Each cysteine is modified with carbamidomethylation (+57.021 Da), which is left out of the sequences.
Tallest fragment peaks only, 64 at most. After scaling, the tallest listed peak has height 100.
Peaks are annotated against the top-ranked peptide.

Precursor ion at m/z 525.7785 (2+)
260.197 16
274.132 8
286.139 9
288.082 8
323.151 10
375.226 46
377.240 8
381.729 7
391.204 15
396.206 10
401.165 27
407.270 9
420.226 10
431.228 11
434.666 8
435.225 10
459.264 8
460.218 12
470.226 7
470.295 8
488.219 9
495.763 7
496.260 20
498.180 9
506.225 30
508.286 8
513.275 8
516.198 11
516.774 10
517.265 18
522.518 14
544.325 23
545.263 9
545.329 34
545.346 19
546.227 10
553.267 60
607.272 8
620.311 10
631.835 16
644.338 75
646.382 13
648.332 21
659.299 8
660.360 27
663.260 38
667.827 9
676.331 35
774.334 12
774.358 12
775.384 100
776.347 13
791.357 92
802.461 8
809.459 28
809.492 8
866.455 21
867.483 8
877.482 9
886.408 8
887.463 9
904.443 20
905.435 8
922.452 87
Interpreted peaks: 260.197 = y2 | 286.139 = int(DGI) | 288.082 = int(DDG) | 375.226 = y3 | 401.165 = int(DDGI) | 470.295 = y4-18 | 488.219 = b4-18 | 506.225 = b4 | 516.774 = precursor-18(2+) | 517.265 = precursor-17(2+) | 545.329 = y5 | 648.332 = a6 | 659.299 = b6-17 | 660.360 = y6 | 676.331 = b6 | 774.334 = b7-17 | 775.384 = y7 | 791.357 = b7 | 904.443 = b8 | 905.435 = y8-17 | 922.452 = y8
Match: KFDDGIDLK
Match probability: 99%
Elemental formula: C47H75N11O16
Calculated mass: 1049.5393 Da
Mass error: +3.0 ppm
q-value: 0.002
Order taken from the database: G5-I6

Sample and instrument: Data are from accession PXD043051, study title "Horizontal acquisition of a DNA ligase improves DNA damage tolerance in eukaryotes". The specimen is from Adineta vaga. Digestion of the proteins employed trypsin. Source instrument: timsTOF Pro.